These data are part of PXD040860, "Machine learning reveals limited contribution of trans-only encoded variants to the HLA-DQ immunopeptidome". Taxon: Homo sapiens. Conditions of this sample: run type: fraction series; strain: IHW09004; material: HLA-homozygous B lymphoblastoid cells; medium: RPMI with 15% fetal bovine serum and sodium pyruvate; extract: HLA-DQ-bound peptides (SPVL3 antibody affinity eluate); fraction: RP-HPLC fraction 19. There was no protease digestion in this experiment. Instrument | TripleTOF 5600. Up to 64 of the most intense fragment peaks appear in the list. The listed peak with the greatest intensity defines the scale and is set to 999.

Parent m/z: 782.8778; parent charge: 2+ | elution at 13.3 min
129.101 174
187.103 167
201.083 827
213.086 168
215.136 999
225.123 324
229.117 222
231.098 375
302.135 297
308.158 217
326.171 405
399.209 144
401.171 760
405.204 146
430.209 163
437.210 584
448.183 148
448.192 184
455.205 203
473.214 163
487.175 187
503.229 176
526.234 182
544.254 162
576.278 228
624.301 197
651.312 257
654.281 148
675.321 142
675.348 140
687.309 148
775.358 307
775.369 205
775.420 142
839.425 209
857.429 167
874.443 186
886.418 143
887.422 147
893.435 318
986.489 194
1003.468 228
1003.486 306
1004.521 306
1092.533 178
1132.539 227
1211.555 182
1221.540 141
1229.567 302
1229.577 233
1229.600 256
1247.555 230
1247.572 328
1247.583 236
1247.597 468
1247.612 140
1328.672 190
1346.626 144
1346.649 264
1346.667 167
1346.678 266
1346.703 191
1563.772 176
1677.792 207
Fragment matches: y8 (893.435) | y10 (1092.533) | b5 (544.254) | b8 (857.429) | b9 (1004.521) | b11 (1247.597) | b11^2 (624.301) | b12 (1346.667) | y2-H2O (201.083) | y9-H2O (1003.486) | b2-H2O (225.123) | b3-H2O (326.171) | b4-H2O (455.205) | b8-H2O (839.425) | b9-H2O (986.489) | b11-H2O (1229.577) | b12-H2O (1328.672) | a2 (215.136) | internal-TEA (302.135) | internal-GFQD (448.183)
Proposed peptides:
* ELTEAQKGFQDVEA (0.99)
PTMs: none
Chemical formula: C67H105N17O26
Matched intensity: 39%
Bonds covered: 7 of 13
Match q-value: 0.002
Protein: Bone marrow stromal antigen 2 (BST2, Q10589)
Organism: Homo sapiens
Order taken from the database: E1-E4, K7-G8, Q10-D11, E13-A14